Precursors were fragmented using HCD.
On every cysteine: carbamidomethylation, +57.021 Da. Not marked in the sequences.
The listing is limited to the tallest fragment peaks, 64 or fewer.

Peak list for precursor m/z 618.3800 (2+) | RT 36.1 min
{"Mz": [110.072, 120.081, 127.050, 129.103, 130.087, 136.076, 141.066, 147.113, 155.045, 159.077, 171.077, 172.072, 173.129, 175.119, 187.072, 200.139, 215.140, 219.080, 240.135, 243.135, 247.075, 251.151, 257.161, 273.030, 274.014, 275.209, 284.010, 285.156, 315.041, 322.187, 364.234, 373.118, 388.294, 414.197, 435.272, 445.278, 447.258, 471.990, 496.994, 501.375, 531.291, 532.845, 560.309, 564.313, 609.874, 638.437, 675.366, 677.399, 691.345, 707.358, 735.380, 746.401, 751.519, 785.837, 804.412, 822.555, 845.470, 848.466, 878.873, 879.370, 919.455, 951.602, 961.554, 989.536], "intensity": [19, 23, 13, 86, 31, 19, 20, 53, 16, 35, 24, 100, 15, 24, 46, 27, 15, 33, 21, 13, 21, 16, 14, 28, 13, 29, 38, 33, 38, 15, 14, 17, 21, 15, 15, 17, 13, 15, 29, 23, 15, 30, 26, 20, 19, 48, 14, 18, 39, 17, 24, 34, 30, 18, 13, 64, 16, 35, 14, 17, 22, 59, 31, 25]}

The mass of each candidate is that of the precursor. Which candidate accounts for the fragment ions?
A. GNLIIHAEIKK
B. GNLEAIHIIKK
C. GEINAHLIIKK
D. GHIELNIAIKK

B. Matched ions (b and y): 9 for A, 15 for B, 11 for C and 5 for D.

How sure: secure
Annotation:
imm(H): 110.072
y1-H2O: 129.103
y1-NH3: 130.087
y1: 147.113
b2-NH3: 155.045
b2: 172.072
int. LE-CO: 215.140
int. LE: 243.135
int. IH: 251.151
a3: 257.161
y2: 275.209
b3: 285.156
int. AIH: 322.187
int. IHI: 364.234
y3: 388.294
b4: 414.197
int. AIHI: 435.272
y4: 501.375
y9^2: 532.845
y5: 638.437
b7: 735.380
y6: 751.519
y7: 822.555
b8: 848.466
y8: 951.602
b9: 961.554